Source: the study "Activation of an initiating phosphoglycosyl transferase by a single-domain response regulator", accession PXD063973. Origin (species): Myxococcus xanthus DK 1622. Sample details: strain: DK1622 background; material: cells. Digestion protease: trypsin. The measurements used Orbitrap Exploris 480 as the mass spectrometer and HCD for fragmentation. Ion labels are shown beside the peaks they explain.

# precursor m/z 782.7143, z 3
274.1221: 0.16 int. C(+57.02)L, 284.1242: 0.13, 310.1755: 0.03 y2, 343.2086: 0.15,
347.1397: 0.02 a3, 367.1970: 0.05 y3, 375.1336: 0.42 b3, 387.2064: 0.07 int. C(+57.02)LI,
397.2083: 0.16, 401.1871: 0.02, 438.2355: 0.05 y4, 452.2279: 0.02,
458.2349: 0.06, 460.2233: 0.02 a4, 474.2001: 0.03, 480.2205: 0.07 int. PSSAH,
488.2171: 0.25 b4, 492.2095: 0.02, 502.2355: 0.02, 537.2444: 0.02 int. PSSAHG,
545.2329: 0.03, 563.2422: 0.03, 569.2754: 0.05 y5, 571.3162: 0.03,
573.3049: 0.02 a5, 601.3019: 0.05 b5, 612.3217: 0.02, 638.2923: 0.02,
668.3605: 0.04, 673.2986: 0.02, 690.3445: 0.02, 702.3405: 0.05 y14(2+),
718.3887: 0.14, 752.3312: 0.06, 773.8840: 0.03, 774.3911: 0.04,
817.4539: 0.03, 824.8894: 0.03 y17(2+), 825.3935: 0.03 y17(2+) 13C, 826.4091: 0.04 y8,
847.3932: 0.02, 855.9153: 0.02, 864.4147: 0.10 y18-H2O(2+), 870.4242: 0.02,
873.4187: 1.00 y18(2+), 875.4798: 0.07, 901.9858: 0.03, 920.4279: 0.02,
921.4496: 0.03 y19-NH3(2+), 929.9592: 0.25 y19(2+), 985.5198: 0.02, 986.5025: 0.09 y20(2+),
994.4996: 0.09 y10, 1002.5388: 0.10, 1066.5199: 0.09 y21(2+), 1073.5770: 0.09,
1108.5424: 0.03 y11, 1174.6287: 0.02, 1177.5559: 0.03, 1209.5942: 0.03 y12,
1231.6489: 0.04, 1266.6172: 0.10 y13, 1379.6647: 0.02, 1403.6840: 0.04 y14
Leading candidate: DVC(+57.02)LIPSSAHGTNPASAVMAGYK
Est. probability: 99%
Formula: C100H160N28O33S2 | Calculated monoisotopic mass: 2345.1144 Da | Matched intensity: 67% | From protein: Glycine dehydrogenase (decarboxylating) (gcvP, Q1D7X2) | Protein positions: 599-621 | Precursor neutral mass: 2345.121 Da | Order not fixed by the main ion series: D1-V2, S7-A9, P14-A15, S16-V18, Y22-K23
Further peaks fit a co-eluting peptide: ADFGTAQGVFIDPAR [z=2] - y3 343.2086, y4 458.2349, b5 492.2095, b6 563.2422, y5 571.3162, y6 718.3887, y7 817.4539, b9 847.3932, y9 1002.5388, y10 1073.5770, y11 1174.6287, y12 1231.6489